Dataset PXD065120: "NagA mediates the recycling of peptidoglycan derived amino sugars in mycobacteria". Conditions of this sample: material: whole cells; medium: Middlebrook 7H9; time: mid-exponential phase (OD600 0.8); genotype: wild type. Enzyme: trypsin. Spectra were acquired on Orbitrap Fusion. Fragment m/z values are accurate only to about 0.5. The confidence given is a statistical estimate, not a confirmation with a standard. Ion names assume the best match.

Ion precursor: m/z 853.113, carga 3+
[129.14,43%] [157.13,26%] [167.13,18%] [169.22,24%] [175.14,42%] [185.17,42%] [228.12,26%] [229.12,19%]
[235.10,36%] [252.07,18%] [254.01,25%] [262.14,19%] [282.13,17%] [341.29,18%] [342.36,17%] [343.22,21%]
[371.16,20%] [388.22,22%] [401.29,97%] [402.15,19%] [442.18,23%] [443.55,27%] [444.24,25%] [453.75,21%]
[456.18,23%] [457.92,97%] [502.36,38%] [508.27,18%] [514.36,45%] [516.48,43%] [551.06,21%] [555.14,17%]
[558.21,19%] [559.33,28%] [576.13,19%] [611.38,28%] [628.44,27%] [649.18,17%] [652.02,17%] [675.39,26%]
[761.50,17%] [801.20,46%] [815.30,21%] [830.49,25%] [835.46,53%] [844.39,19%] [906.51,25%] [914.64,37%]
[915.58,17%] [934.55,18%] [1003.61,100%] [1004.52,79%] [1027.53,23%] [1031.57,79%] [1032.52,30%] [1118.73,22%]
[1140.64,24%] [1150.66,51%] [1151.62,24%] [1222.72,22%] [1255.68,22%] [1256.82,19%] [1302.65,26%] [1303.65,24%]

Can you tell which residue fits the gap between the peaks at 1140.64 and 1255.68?
The residue mass of aspartate (D) is 115.03, which matches the gap of 115.04.

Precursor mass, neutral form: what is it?
2556.317 Da, which is the difference m/z − 1.00728 multiplied by 3.

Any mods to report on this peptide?
No, none to report.

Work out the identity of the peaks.
y4 at 388.22, y9 at 835.46, y10 +V at 934.55, y11 +P at 1031.57, y11 2+ at 516.48, y12 +S at 1118.73, y14 +PS at 1302.65, y14 2+ at 652.02, y24 3+ at 815.30, b2 +NH at 252.07, b5 +GLH at 559.33, b7 2+ +IE at 401.29, b8 +I at 914.64, b8 2+ at 457.92, b9 +L at 1027.53, b9 2+ at 514.36, b10 +I at 1140.64, b11 +D at 1255.68, b11 2+ at 628.44, y1-H2O at 129.14, b2-NH3 at 235.10, b8 isotope at 915.58, y11 isotope at 1032.52, b11 isotope at 1256.82, y14 isotope at 1303.65

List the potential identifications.
NHGLHIEILIDPSSPVGSTDSAGIK
Estimated confidence: firm
Next best: nothing close

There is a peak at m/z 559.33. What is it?
The identity of the m/z 559.33 peak is b5: the first 5 residues (NHGLH), charge 1+.